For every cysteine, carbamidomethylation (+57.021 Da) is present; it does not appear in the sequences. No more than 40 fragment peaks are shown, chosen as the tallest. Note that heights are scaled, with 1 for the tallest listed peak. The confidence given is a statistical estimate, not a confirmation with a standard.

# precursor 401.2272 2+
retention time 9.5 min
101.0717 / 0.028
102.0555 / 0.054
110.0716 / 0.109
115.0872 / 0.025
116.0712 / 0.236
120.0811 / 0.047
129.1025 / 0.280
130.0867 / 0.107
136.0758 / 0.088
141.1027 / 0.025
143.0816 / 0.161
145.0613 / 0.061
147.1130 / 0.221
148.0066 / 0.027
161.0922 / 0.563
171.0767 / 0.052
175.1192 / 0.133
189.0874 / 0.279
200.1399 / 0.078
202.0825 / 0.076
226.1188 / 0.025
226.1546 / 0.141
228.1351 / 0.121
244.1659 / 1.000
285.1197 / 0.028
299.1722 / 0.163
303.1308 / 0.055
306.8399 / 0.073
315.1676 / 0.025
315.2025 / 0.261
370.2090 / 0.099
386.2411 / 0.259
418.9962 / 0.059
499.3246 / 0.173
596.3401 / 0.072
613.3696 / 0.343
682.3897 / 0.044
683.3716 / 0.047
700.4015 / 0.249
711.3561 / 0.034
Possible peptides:
* TSNLAAPK (99%)
Theoretical neutral mass: 800.4392 Da
Intensity explained: 83%
Stretches of unproven order: none
Fragment assignments:
* 147.1130 = y1
* 244.1659 = y2
* 315.2025 = y3
* 386.2411 = y4
* 499.3246 = y5
* 613.3696 = y6
* 700.4015 = y7
* 189.0874 = b2
* 303.1308 = b3
* 129.1025 = y1-H2O
* 130.0867 = y1-NH3
* 226.1546 = y2-H2O
* 596.3401 = y6-NH3
* 682.3897 = y7-H2O
* 683.3716 = y7-NH3
* 171.0767 = b2-H2O
* 285.1197 = b3-H2O
* 161.0922 = a2
* 115.0872 = internal AA-CO
* 143.0816 = internal AA
* 200.1399 = internal NL-CO
* 202.0825 = internal SN
* 228.1351 = internal NL
* 299.1722 = internal NLA
* 315.1676 = internal SNL
* 370.2090 = internal NLAA

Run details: Taxon: Homo sapiens. Sample details: material: ejaculated spermatozoa. Enzyme: trypsin. Fragmented by HCD.